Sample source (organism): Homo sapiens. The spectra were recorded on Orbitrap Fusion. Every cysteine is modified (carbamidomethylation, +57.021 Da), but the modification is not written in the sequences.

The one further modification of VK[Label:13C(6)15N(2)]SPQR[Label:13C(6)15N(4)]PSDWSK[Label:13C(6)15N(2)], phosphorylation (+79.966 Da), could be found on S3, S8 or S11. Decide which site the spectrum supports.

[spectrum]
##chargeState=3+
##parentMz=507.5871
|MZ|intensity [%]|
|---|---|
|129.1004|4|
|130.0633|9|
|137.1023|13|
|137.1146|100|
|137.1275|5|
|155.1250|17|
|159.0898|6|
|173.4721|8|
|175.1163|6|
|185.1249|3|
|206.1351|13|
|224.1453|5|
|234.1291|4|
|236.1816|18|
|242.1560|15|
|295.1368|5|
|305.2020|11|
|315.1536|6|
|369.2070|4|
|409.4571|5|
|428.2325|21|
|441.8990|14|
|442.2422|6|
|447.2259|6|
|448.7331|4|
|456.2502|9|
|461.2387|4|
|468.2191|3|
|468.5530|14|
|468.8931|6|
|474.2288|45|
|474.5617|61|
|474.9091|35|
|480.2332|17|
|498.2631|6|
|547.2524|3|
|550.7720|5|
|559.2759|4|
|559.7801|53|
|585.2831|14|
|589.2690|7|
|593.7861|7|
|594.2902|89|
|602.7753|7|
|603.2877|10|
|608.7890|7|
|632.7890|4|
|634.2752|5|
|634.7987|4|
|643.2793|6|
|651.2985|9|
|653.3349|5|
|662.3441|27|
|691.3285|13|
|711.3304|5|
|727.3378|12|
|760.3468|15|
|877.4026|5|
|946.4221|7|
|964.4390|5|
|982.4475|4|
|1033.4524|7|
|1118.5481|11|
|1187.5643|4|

The site turns out to be S3: VK[Label:13C(6)15N(2)]S[Phospho]PQR[Label:13C(6)15N(4)]PSDWSK[Label:13C(6)15N(2)]. The assignment to S3 agrees with y9++ at 559.7801, y6 at 727.3378 and y9 at 1118.5481, while the assignment to S8 does not. Looking at y2 at 242.1560, y3 at 428.2325 and y9++ at 559.7801, the match is with S3, not with S11.

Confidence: very strong
Marked peaks:
  137.1146 y1-H2O
  155.1250 y1
  159.0898 immonium W
  224.1453 y2-H2O
  236.1816 b2
  242.1560 y2
  305.2020 b3-H3PO4
  428.2325 y3
  447.2259 y7++
  474.5617 y11+++
  498.2631 b9-H3PO4++
  547.2524 b9++
  550.7720 y9-H2O++
  559.7801 y9++
  594.2902 y10-H3PO4++
  634.2752 y10-H2O++
  643.2793 y10++
  662.3441 y11-H3PO4++
  691.3285 int. PQR[Label:13C(6)15N(4)]PSD
  711.3304 y11++
  727.3378 y6
  1118.5481 y9
  1187.5643 y10-H3PO4